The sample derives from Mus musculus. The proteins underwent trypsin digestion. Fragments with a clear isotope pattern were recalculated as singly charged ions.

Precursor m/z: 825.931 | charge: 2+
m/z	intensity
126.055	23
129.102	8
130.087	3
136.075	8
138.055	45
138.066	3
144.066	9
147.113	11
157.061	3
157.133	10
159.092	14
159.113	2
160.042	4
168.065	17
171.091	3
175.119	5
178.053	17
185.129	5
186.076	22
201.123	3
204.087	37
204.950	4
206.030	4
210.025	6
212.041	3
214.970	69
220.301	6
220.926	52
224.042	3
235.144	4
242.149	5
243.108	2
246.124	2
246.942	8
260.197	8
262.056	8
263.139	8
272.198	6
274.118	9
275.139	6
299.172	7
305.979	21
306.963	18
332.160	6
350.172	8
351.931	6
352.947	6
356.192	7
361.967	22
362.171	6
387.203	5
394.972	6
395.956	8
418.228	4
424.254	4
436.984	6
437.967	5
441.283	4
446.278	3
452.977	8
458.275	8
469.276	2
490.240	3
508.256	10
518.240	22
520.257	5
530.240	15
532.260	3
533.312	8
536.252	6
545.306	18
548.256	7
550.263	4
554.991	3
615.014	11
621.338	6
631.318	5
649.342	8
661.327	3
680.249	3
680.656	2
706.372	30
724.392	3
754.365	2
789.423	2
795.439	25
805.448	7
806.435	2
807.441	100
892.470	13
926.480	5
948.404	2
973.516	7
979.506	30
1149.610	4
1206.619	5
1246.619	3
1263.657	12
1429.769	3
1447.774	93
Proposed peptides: {"AIGGGLSSVGGGSSTIK with O-linked sugar of composition HexNAc1 (+203.079 Da) (unlocalised)": "90%"}
Ions assigned:
1447.77 → Y0
138.06 → ox HexNAc fragment
204.09 → ox HexNAc
979.51 → y11
706.37 → y8
186.08 → ox HexNAc-H2O
168.07 → ox HexNAc-2H2O
892.47 → y10
1263.66 → y15
147.11 → y1
157.13 → a2
144.07 → ox HexNAc fragment
260.20 → y2
129.10 → y1-H2O
356.19 → b5
805.45 → y9
299.17 → b4
185.13 → b2
242.15 → b3
1206.62 → y14
1149.61 → y13
441.28 → a6
130.09 → y1-NH3
724.39 → b9-H2O
1246.62 → y15-NH3
469.28 → b6